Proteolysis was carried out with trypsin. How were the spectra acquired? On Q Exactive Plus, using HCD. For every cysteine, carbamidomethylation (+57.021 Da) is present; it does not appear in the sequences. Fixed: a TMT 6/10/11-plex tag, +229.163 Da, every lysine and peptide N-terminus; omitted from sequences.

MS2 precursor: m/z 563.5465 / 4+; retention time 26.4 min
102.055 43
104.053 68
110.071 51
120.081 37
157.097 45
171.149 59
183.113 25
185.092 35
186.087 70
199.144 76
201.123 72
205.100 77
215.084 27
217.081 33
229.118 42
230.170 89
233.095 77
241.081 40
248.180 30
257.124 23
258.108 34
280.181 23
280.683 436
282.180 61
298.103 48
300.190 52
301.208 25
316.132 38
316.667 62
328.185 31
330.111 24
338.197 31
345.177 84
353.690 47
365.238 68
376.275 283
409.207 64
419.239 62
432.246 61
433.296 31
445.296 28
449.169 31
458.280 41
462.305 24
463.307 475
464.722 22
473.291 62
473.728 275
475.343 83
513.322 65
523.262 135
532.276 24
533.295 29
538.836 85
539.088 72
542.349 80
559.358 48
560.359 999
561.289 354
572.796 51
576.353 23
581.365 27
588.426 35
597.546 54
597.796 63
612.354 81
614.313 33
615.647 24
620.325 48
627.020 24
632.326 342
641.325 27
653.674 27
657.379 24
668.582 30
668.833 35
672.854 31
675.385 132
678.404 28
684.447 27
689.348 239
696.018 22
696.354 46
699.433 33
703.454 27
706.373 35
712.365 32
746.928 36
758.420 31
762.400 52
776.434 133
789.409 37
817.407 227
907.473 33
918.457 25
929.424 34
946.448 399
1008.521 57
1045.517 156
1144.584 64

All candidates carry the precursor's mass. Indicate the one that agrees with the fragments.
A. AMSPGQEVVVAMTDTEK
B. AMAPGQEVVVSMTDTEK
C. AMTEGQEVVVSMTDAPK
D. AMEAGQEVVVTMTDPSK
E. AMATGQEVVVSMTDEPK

AMEAGQEVVVTMTDPSK, labeled D. The number of matched b and y ions is 3 for A, 3 for B, 4 for C, 18 for D and 5 for E.

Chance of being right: 99%
Peak identities:
imm(E) 102.06
imm(M) 104.05
int. PS-CO 157.10
int. VV-CO 171.15
int. VT-H2O 183.11
int. PS 185.09
int. GQ 186.09
int. VV 199.14
int. VT 201.12
int. TM-CO 205.10
int. TM-H2O 215.08
int. TD 217.08
int. EV 229.12
whole tag 230.17
int. TM 233.10
int. AGQ 257.12
int. QE 258.11
y3^2 280.68
int. VVT-H2O 282.18
int. VVT 300.19
b1 301.21
int. EVV 328.19
y4^2 338.20
y1 376.28
b2 432.25
y2-H2O 445.30
int. TMTD 449.17
y2 463.31
a3 533.30
y3-H2O 542.35
y3 560.36
b3 561.29
b4-H2O 614.31
b4 632.33
y4-H2O 657.38
y4 675.39
b5 689.35
y5-H2O 758.42
y5 776.43
a6 789.41
b6 817.41
y6 907.47
a7 918.46
b7-NH3 929.42
b7 946.45
y7 1008.52
b8 1045.52
b9 1144.58